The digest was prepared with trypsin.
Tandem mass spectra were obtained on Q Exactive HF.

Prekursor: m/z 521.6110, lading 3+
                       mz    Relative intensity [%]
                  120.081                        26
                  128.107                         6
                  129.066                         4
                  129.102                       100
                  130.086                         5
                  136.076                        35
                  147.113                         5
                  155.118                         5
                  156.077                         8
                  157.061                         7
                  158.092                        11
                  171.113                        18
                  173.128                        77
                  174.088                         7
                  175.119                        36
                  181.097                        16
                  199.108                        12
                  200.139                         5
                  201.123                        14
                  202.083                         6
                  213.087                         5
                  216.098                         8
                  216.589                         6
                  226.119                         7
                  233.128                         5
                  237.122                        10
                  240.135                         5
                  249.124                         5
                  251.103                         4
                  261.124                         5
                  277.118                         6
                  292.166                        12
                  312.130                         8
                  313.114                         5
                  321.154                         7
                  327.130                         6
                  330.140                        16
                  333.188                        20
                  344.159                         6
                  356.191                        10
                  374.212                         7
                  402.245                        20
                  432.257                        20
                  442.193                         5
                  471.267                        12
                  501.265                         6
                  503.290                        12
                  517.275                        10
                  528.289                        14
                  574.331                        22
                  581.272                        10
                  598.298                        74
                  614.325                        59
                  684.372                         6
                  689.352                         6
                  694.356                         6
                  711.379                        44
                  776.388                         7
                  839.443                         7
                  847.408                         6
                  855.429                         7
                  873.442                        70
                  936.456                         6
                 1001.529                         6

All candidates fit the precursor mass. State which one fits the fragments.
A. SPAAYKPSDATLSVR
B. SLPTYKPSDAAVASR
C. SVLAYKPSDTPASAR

B, which is SLPTYKPSDAAVASR. Counting the matched b and y ions gives 1 for A, 11 for B and 2 for C.

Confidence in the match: very strong
Ions assigned: 136.076 Imm-Y; 158.092 y1-NH3+; 173.128 a2+; 175.119 y1+; 201.123 b2+; 333.188 y3+; 432.257 y4+; 442.193 int PSDAA; 501.265 y10++; 503.290 y5+; 574.331 y6+; 689.352 y7+; 776.388 y8+; 855.429 y9-H2O+; 873.442 y9+; 1001.529 y10+